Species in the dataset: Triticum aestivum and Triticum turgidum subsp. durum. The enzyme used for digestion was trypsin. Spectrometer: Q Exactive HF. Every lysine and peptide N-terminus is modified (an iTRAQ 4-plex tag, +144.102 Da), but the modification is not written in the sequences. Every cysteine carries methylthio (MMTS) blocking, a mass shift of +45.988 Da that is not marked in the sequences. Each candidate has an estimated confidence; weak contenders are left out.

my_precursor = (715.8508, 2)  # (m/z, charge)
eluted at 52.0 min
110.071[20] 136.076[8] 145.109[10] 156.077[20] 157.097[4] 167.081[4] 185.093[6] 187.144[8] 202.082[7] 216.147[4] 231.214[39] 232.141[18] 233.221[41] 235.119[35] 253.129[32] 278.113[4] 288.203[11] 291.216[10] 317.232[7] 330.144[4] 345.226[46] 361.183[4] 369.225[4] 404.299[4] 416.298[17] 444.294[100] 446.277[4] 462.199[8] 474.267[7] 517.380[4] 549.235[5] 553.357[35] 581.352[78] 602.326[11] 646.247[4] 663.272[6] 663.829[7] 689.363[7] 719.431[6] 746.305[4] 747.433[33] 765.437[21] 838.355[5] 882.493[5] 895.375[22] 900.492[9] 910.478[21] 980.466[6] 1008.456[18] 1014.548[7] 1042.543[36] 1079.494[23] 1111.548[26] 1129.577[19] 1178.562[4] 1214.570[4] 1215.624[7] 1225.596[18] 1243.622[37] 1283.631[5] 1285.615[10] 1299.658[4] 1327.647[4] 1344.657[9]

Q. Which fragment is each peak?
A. y1+ 156.08, y2+ 253.13, b2+ 361.18, b3+ 474.27, b4+ 602.33, b5+ 689.36, b6+ 838.36, b7+ 895.38, b8+ 1008.46, b9+ 1079.49, b10+ 1178.56, y2-H2O+ 235.12, a1+ 232.14, a8+ 980.47, immonium H 110.07, tag ion 145.11

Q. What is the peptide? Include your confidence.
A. DTLQSCGLAVPH (prob. 0.99)

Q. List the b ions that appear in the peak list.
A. b2, b3, b4, b5, b6, b7, b8, b9 and b10.

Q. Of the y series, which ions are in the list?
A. y1 and y2.

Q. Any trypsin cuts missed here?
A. It has none.